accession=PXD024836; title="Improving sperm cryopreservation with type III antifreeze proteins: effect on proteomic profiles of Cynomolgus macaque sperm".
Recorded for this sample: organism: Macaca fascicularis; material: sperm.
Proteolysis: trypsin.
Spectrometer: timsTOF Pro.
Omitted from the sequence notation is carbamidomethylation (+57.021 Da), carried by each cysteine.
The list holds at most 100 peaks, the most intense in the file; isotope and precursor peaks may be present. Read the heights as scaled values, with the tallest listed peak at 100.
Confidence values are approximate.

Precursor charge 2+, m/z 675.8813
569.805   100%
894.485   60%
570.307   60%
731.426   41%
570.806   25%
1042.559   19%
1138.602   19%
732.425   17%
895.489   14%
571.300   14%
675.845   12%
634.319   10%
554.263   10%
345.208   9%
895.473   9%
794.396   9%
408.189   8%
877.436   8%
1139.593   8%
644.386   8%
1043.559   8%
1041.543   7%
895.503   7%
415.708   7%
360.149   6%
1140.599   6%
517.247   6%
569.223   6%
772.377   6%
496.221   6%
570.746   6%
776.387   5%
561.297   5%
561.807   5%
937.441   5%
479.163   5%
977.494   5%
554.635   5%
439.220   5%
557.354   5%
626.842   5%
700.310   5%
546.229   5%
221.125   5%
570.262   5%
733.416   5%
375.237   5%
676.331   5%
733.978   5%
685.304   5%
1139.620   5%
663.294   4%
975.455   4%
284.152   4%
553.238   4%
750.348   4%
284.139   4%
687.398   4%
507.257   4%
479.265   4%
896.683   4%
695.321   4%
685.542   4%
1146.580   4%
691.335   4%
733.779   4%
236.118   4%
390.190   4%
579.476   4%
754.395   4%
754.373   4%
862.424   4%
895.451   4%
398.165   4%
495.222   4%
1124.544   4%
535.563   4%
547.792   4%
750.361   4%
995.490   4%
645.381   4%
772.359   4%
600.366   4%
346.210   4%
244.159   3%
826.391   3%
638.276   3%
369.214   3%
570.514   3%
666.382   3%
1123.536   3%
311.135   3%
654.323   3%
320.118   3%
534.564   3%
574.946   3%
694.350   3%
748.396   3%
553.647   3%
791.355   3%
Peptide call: VLPFYSSVLTPK
Chance of being right: 99%
Other candidates: n/a
Mods: none | Molecular formula: C66H103N13O17 | Mass error: -8.5 ppm | Intensity explained: 50% | Cleavages seen: 8 of 11 | Observed mass: 1349.748 Da | Residues whose order the peaks leave open: V1-L2, V8-L9, P11-K12
Annotated peaks: {"244.159": "y2", "345.208": "y3", "346.210": "y3 isotope", "398.165": "internal-FYS", "408.189": "internal-PFY", "557.354": "y5", "561.297": "y10-NH3(2+)", "569.805": "y10(2+)", "570.307": "y10(2+) isotope", "570.806": "y10(2+) 2nd isotope", "644.386": "y6", "731.426": "y7", "732.425": "y7 isotope", "776.387": "b7-H2O", "794.396": "b7", "894.485": "y8", "895.489": "y8 isotope", "1041.543": "y9", "1138.602": "y10"}